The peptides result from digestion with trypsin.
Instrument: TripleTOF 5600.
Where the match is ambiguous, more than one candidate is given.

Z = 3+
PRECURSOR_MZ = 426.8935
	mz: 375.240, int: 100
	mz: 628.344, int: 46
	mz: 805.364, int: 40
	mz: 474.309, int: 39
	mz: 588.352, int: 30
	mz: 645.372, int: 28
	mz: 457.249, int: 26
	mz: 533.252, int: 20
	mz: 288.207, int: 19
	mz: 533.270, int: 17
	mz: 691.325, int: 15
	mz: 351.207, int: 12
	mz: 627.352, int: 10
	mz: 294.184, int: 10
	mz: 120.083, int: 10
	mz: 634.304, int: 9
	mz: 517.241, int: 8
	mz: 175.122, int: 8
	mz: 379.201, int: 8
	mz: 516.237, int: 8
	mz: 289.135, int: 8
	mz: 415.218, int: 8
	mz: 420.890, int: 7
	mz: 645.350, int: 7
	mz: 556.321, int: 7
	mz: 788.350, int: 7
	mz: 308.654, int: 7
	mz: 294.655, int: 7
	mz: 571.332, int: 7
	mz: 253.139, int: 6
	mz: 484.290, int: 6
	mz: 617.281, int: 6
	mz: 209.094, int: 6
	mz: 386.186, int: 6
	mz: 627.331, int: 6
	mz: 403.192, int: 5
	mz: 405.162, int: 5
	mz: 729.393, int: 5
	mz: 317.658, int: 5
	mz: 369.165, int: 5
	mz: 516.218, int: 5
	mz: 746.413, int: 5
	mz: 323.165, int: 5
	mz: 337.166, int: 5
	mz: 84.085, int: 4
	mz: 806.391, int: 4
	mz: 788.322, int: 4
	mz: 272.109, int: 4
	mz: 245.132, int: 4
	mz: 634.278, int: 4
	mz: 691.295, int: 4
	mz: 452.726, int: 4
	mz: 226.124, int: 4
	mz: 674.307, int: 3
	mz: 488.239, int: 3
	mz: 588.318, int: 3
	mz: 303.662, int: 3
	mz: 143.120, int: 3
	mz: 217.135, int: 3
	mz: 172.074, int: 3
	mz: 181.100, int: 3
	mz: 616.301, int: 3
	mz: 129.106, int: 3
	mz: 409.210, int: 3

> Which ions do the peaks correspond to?
y1+ +R 175.122, y2+ +I 288.207, y3+ +S 375.240, y4+ +V 474.309, y5+ +N 588.352, y6+ +G 645.372, y7+ +T 746.413, b2+ +KC[Carbamidomethyl] 289.135, b3+ +P 386.186, b4+ +F 533.252, b5+ +T 634.304, b5++ 317.658, b6+ +G 691.325, b7+ +N 805.364, b7++ 403.192, b8++ +V 452.726, y5-NH3+ 571.332, y6-H2O+ 627.352, y6-NH3+ 628.344, y7-NH3+ 729.393, b2-NH3+ 272.109, b3-NH3+ 369.165, b4-NH3+ 516.218, b5-H2O+ 616.301, b5-NH3+ 617.281, b5-H2O++ 308.654, b6-NH3+ 674.307, b6-H2O++ 337.166, b7-NH3+ 788.350, precursor-H2O+++ 420.890, int(GN) 172.074, int(PF-CO) 217.135, int(PF) 245.132, int(C[Carbamidomethyl]PF) 405.162, int(PFTGN) 517.241, imm F 120.083

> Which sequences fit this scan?
KC[Carbamidomethyl]PFTGNVSIR, 99%

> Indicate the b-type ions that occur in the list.
b2, b3, b4, b5, b6, b7 and b8.

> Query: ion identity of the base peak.
Assignment for m/z 375.240: y3+, i.e. the last 3 residues (SIR), charge 1+.

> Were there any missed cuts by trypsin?
It contains 1, located after K1.